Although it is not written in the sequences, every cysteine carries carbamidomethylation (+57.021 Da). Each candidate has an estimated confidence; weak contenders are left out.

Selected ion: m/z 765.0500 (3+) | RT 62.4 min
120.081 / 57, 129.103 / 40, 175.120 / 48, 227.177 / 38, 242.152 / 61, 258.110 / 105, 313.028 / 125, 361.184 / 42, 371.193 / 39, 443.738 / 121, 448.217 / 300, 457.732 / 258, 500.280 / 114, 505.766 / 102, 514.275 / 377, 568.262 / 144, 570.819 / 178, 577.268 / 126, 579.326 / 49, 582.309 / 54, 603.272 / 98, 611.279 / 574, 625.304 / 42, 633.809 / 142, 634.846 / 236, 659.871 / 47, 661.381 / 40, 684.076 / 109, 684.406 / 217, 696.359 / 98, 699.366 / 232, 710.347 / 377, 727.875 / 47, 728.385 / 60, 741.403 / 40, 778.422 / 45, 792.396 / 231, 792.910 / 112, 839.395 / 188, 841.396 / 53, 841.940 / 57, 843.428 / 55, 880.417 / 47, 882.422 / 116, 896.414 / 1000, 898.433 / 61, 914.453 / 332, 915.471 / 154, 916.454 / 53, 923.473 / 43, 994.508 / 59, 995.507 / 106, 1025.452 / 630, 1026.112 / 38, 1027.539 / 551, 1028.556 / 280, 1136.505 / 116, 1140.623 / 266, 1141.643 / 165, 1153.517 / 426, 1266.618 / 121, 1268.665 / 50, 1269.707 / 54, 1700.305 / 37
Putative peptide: PSHFLNFALLQEGEVYSADR
Conf.: 99%
Next best: n/a
Mods: none | Theoretical neutral mass: 2292.1175 Da | Error: +4.7 ppm | Species: Homo sapiens | Observed mass: 2292.128 Da | Order taken from the database: P1-L5, A18-D19
Peak labels:
- 120.081: imm(F)
- 175.120: y_1
- 227.177: internal LL
- 242.152: internal LQ
- 258.110: internal QE
- 361.184: y_3
- 371.193: internal LQE
- 448.217: y_4
- 457.732: b_8²⁺
- 505.766: b_9-NH3²⁺
- 514.275: b_9²⁺
- 568.262: y_10-H2O²⁺
- 570.819: b_10²⁺
- 577.268: y_10²⁺
- 582.309: b_5
- 611.279: y_5
- 633.809: y_11²⁺
- 634.846: b_11²⁺
- 696.359: b_6
- 699.366: b_12²⁺
- 710.347: y_6
- 727.875: b_13²⁺
- 792.396: b_14²⁺
- 839.395: y_7
- 841.940: b_15²⁺
- 843.428: b_7
- 896.414: y_8
- 914.453: b_8
- 923.473: b_16²⁺
- 1025.452: y_9
- 1027.539: b_9
- 1136.505: y_10-NH3
- 1140.623: b_10
- 1153.517: y_10
- 1266.618: y_11
- 1268.665: b_11

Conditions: organism=Homo sapiens. The proteins were cleaved with trypsin. Peptides were fragmented with HCD.